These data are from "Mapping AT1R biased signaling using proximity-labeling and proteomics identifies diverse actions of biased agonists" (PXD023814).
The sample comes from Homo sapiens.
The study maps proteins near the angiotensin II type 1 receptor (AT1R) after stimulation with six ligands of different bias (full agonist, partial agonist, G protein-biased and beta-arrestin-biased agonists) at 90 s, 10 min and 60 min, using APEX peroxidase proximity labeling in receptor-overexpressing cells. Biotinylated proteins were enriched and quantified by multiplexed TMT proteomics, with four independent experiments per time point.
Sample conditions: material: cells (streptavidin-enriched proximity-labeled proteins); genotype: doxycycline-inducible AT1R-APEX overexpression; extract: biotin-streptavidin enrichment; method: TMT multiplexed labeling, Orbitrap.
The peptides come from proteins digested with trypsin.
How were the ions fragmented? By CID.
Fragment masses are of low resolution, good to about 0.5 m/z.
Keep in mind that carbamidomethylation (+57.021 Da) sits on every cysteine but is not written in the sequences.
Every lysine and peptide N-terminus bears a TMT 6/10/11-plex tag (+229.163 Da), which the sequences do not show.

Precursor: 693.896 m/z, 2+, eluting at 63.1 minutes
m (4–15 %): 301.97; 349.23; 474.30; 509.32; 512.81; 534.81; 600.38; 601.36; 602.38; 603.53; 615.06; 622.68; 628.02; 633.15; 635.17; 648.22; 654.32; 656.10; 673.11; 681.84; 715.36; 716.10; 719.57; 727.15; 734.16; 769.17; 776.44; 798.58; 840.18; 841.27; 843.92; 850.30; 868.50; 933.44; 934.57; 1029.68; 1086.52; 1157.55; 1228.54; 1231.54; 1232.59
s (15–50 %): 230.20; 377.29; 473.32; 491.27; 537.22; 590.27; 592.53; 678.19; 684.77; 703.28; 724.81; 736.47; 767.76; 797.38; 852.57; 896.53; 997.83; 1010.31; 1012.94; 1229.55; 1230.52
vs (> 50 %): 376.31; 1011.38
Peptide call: FCFLVDK
Match probability: 99%
PTMs: only the fixed ones | Intensity explained: 42% | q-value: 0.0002 | Source protein: BAR/IMD domain-containing adapter protein 2-like 1 (BAIAP2L1, Q9UHR4) | Organism: Homo sapiens | Measured neutral mass: 1385.777 Da | Stretches of unproven order: none
Marked peaks: y(1) 376.31, b(6) 1011.38, y(2)-H2O 473.32, precursor-H2O 2+ 684.77, y(3) 590.27, b(4) 797.38, b(5) 896.53, y(2) 491.27, y(6) 1010.31, b(2) 537.22, y(4) 703.28, y(5) 850.30, a(3) 656.10, a(1) 349.23, a(2) 509.32